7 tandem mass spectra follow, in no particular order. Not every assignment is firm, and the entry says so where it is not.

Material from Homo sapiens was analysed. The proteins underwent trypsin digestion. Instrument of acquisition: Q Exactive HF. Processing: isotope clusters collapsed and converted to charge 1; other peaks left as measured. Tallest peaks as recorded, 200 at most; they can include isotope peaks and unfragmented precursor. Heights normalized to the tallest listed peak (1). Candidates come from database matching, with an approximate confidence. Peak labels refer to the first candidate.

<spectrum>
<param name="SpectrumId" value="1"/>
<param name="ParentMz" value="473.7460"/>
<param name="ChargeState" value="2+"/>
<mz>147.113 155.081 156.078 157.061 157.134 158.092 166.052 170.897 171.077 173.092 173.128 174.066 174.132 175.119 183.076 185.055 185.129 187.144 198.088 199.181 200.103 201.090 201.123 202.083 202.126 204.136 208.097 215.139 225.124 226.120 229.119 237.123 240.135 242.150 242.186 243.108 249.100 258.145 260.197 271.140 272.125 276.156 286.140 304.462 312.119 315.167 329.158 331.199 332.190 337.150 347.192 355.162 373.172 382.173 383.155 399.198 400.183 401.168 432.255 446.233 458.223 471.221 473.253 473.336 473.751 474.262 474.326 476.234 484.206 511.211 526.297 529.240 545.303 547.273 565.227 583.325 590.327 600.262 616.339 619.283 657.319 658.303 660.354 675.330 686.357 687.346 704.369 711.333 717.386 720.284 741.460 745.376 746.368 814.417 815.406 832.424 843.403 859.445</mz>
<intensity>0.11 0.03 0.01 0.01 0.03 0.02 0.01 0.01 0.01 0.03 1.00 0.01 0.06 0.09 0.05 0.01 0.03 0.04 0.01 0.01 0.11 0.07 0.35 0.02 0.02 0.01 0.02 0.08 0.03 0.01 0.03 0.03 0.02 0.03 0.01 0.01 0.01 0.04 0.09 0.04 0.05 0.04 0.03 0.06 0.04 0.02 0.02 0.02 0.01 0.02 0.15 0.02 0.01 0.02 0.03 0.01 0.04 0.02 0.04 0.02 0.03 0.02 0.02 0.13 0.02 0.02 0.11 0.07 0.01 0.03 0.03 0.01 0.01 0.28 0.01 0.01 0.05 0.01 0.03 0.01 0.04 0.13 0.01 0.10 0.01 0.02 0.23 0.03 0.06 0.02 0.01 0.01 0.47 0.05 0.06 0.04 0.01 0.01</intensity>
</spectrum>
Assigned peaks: 147.113 [y1+]; 276.156 [y2+]; 347.192 [y3+]; 476.234 [y4+]; 547.273 [y5+]; 675.330 [y6+]; 746.368 [y7+]; 859.445 [y8+]; 201.123 [b2+]; 258.145 [y2-H2O+]; 458.223 [y4-H2O+]; 657.319 [y6-H2O+]; 658.303 [y6-NH3+]; 173.128 [a2+]; 157.134 [internal LA-CO]; 185.129 [internal LA]; 200.103 [internal AQ]; 271.140 [internal AQA]; 272.125 [internal AEA]; 400.183 [internal AQAE]; 401.168 [internal AEAE]; 174.132 [a2+ M+1]; 202.126 [b2+ M+1]
First choice: SLAQAEAEK 99%
Taxon: Homo sapiens

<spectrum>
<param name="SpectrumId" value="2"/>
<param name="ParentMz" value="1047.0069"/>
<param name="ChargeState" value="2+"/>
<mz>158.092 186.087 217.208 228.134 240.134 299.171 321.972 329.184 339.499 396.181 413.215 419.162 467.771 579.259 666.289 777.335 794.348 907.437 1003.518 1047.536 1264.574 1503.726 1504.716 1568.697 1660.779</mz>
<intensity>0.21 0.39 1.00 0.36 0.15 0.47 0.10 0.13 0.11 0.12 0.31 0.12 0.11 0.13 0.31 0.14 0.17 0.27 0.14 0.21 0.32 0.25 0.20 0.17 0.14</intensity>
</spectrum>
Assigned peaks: 579.259 [y5+]; 666.289 [y6+]; 794.348 [y7+]; 907.437 [y8+]; 1264.574 [y11+]; 186.087 [b2+]; 299.171 [b3+]; 413.215 [b4+]; 777.335 [y7-NH3+]; 396.181 [b4-NH3+]; 158.092 [a2+]; 228.134 [internal LN]
First choice: NALNIGM(+15.99)VEEVLQSSDETK 90%
Taxon: Homo sapiens

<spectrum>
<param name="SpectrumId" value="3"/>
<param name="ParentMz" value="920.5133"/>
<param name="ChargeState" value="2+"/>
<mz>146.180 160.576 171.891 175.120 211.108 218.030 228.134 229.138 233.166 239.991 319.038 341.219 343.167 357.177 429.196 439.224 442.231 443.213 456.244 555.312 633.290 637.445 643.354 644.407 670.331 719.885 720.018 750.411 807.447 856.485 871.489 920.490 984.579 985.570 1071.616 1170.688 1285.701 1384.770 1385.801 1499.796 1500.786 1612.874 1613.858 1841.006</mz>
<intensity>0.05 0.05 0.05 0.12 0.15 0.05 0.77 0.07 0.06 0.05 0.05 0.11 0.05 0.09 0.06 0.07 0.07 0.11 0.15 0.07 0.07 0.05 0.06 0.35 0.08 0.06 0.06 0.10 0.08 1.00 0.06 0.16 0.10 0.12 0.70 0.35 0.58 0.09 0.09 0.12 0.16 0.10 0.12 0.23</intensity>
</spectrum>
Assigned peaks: 1384.770 [y11+]; 1499.796 [y12+]; 750.411 [y12++]; 1612.874 [y13+]; 228.134 [b2+]; 341.219 [b3+]; 456.244 [b4+]; 807.447 [b7+]; 211.108 [b2-NH3+]; 439.224 [b4-NH3+]; 229.138 [b2+ M+1]
First choice: NLLDHLTRM(+15.99)RSNLLK 90%
Taxon: Homo sapiens

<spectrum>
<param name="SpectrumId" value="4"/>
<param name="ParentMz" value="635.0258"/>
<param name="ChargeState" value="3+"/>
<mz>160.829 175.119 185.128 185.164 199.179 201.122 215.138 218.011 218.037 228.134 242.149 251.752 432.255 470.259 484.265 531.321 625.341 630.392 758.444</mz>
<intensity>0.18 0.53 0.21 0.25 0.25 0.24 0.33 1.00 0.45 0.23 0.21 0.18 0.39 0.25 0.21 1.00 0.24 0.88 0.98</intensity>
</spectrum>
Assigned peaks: 175.119 [y1+]; 432.255 [y4+]; 531.321 [y5+]; 630.392 [y6+]; 758.444 [y7+]; 470.259 [b4+]; 185.164 [a2+]; 185.128 [internal AI]; 228.134 [internal QV]; 242.149 [internal QL]
First choice: LVEQLFSSGAIQVVVASR 90%
Taxon: Homo sapiens

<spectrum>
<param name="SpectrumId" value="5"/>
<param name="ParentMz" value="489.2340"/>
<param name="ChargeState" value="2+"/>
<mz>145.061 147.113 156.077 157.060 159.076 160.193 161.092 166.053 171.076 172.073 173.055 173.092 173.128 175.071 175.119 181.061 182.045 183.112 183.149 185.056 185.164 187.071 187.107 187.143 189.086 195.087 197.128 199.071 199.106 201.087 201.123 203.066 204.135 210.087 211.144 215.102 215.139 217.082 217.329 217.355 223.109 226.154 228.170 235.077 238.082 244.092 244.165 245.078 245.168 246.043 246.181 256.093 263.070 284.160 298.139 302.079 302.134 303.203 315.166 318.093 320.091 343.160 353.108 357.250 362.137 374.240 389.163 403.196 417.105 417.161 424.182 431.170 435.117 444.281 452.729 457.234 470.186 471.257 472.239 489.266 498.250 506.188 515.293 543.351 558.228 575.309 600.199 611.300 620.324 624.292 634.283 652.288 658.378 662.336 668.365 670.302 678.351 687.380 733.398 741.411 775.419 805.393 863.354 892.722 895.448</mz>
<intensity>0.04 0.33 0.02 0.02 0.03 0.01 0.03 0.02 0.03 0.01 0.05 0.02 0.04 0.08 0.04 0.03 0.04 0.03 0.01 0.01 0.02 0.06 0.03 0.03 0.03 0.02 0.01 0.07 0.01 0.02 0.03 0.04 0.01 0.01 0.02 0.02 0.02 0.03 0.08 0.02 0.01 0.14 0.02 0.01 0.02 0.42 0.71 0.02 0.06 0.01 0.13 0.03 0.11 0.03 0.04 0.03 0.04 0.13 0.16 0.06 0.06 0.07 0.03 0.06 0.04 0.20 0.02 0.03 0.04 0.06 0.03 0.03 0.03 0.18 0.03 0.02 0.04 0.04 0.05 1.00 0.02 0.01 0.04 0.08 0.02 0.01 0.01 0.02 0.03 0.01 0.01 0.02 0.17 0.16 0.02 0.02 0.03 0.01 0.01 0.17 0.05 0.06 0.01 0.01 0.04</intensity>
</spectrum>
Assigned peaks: 147.113 [y1+]; 244.165 [y2+]; 357.250 [y3+]; 444.281 [y4+]; 543.351 [y5+]; 658.378 [y6+]; 173.055 [b2+]; 320.091 [b3+]; 435.117 [b4+]; 226.154 [y2-H2O+]; 741.411 [y7-CH4SO+]; 256.093 [b3-CH4SO+]; 302.079 [b3-H2O+]; 417.105 [b4-H2O+]; 470.186 [b5-CH4SO+]; 670.302 [b7-CH4SO+]; 145.061 [a2+]; 457.234 [p-CH4SO++]; 302.134 [internal DVS]; 362.137 [internal M(+15.99)DV]; 245.168 [y2+ M+1]
First choice: GDM(+15.99)DVSLPK 99%
Taxon: Homo sapiens

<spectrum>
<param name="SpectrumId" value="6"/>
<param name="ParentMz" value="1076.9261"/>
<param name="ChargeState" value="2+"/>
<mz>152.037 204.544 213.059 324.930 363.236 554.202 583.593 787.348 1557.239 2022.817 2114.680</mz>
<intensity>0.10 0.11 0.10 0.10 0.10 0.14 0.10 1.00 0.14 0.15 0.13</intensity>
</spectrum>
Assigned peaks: 787.348 [y7+]
First choice: GSSEQAESDNM(+15.99)DVPPEDDSK 60%

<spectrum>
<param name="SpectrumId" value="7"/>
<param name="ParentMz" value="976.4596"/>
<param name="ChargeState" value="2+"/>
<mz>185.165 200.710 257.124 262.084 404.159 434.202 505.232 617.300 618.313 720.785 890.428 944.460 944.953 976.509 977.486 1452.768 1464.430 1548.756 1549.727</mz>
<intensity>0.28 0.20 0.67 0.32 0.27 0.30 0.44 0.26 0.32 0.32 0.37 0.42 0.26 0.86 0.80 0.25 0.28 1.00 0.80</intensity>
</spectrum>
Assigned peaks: 505.232 [y4+]; 618.313 [y5+]; 1548.756 [y13+]; 257.124 [b3+]; 404.159 [b4+]; 944.460 [p-CH4SO++]; 262.084 [internal NM(+15.99)]
First choice: AANM(+15.99)PDSELFELISENR 90%
Taxon: Homo sapiens